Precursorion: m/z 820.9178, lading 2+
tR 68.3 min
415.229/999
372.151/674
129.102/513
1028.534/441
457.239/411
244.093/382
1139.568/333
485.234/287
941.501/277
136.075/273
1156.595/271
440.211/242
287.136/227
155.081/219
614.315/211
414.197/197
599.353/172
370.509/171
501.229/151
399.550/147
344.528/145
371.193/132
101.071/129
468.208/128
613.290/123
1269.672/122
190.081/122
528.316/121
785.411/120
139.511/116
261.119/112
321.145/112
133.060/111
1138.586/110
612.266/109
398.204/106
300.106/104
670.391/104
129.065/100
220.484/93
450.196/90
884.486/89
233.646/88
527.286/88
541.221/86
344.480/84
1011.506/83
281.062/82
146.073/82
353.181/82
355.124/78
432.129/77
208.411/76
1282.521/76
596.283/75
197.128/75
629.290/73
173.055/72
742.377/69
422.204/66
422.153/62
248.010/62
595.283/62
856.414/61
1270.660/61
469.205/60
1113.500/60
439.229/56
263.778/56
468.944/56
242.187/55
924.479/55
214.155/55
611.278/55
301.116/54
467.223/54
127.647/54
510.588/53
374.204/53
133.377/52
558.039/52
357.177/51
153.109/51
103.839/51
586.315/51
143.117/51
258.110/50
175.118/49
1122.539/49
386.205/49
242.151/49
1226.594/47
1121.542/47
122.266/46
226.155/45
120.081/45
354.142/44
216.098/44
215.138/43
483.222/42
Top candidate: AGDQIQSGVDAAIKPGN - 0.99
Modified residues: none
Elemental formula: C68H113N21O26
Precursor mass error: +2.7 ppm
Source protein: Large ribosomal subunit protein uL2 (rplB, P60424)
Location: 112-128
Observed mass: 1639.821 Da
Termini: one end was not made by the enzyme
Order not shown by the fragments: A1-G2
Fragment matches:
133.06,y(1)+
190.08,y(2)+
287.14,y(3)+
415.23,y(4)+
528.32,y(5)+
599.35,y(6)+
670.39,y(7)+
785.41,y(8)+
884.49,y(9)+
941.50,y(10)+
1028.53,y(11)+
1156.60,y(12)+
1269.67,y(13)+
129.07,b(2)+
244.09,b(3)+
372.15,b(4)+
485.23,b(5)+
613.29,b(6)+
856.41,b(9)+
1113.50,b(12)+
1226.59,b(13)+
173.06,y(2)-NH3+
398.20,y(4)-NH3+
924.48,y(10)-NH3+
1011.51,y(11)-NH3+
1138.59,y(12)-H2O+
1139.57,y(12)-NH3+
354.14,b(4)-H2O+
355.12,b(4)-NH3+
467.22,b(5)-H2O+
468.21,b(5)-NH3+
595.28,b(6)-H2O+
101.07,a(2)+
216.10,a(3)+
457.24,a(5)+
155.08,int. PG
214.16,int. QI-CO
226.16,int. KP
242.15,int. QI
242.19,int. IK
258.11,int. DAA
301.12,int. GDQ
357.18,int. DQI
371.19,int. DAAI
386.21,int. IQSG
414.20,int. GDQI

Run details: The sample: material: cell-free expression reaction (PURE system); time: 16 h at 37 °C; extract: tryptic digest. Digestion: trypsin. The instrument was Q Exactive.